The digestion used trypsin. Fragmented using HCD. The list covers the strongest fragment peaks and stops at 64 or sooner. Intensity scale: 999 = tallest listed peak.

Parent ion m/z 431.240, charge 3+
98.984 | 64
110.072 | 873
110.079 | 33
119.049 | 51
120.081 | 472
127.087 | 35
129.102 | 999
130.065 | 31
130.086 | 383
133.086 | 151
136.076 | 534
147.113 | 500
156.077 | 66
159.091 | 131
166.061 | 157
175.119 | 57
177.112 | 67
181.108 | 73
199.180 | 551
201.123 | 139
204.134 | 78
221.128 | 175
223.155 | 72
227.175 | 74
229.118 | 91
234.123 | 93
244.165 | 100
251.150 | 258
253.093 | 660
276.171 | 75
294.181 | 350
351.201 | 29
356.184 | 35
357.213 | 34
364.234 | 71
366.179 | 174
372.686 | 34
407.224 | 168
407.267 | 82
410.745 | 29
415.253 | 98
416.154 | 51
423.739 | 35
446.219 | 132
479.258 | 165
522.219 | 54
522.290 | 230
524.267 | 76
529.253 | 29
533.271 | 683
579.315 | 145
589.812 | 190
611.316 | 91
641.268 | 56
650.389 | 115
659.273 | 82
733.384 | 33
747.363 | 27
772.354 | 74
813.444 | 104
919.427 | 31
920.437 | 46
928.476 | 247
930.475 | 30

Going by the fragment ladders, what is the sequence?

Charge 3+ and m/z 431.240 put the neutral mass of the precursor at 1290.698 Da.

From a start of water plus a proton (19.018), the y ions read from the C-terminal end:
y1 147.113: +128.095 = K
y2 294.181: +147.068 = F
y3 407.267: +113.086 = L/I
y4 522.290: +115.023 = D
y5 650.389: +128.099 = K
y6 813.444: +163.055 = Y
y7 928.476: +115.032 = D
Last y ion to MH+: 363.23 = a gap, left open

Stepping through the b ions from the N-terminus, beginning from a proton (1.007):
b2 227.175: +226.168 = tentatively L/I + L/I
b3 364.234: +137.059 = H
b4 479.258: +115.024 = D

So far the sequence reads <226.168>HDYKDLFK, with masses in place of the unread parts. Any L could be I.

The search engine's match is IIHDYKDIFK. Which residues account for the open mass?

II accounts for the 226.168 gap (calc. 226.168).
Whole peptide: calculated 1290.697 Da, measured 1290.698.

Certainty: 0.99
Explained peaks: 110.072 -> imm(H); 120.081 -> imm(F); 129.102 -> y1-H2O; 130.086 -> y1-NH3; 136.076 -> imm(Y); 147.113 -> y1; 199.180 -> a2; 201.123 -> DI-CO internal; 204.134 -> y3++; 223.155 -> IH-CO internal; 227.175 -> b2; 229.118 -> DI internal; 251.150 -> IH internal; 253.093 -> HD internal; 276.171 -> y2-H2O; 294.181 -> y2; 357.213 -> KDI internal; 364.234 -> b3; 366.179 -> IHD internal; 407.224 -> y6++; 407.267 -> y3; 416.154 -> HDY internal; 479.258 -> b4; 522.219 -> DYKD internal; 522.290 -> y4; 524.267 -> y8-H2O++; 533.271 -> y8++; 589.812 -> y9++; 650.389 -> y5; 813.444 -> y6; 928.476 -> y7